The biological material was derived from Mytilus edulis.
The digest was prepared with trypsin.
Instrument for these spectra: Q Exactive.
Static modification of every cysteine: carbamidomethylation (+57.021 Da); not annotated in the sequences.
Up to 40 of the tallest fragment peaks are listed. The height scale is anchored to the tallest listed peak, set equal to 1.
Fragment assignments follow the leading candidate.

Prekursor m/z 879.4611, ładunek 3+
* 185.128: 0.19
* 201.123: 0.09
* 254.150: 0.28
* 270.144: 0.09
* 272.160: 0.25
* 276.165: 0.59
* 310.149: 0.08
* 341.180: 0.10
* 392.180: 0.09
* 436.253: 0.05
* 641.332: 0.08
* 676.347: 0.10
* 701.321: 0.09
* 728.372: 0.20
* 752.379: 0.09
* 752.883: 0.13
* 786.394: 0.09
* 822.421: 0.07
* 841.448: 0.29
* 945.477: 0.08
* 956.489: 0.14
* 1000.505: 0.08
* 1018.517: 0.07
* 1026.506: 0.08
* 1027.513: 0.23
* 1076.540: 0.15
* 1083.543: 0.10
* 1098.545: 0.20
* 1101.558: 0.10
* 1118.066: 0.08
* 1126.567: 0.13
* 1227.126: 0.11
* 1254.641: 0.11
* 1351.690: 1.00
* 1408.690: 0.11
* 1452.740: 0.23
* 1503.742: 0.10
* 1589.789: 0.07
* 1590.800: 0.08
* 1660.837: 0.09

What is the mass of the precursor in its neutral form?
The calculation (m/z − 1.00728) × 3 returns 2635.361 Da.

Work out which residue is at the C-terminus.
Arginine, i.e. R.

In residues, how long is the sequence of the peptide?
Residue count: 25.

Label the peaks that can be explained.
b2 = 185.128, SL internal = 201.123, b3-H2O = 254.150, b3 = 272.160, y2 = 276.165, AHT internal = 310.149, LYD internal = 392.180, y5 = 641.332, y13²⁺ = 676.347, y6 = 728.372, y15-H2O²⁺ = 786.394, y7 = 841.448, y8 = 956.489, y19²⁺ = 1026.506, y9 = 1027.513, y10 = 1098.545, y21-NH3²⁺ = 1118.066, y21²⁺ = 1126.567, y12 = 1254.641, y13 = 1351.690, y14 = 1452.740, y15 = 1589.789, y15 isotope = 1590.800, y16 = 1660.837

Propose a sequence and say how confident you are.
#1 IASLSLYDIAHTPGVAADLSHIDTR, probability 99%

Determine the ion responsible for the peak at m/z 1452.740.
The peak at m/z 1452.740 is y14: the last 14 residues (TPGVAADLSHIDTR), charge 1+.

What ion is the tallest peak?
The m/z 1351.690 peak is y13, meaning the last 13 residues (PGVAADLSHIDTR), charge 1+.

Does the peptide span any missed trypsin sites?
The peptide contains none.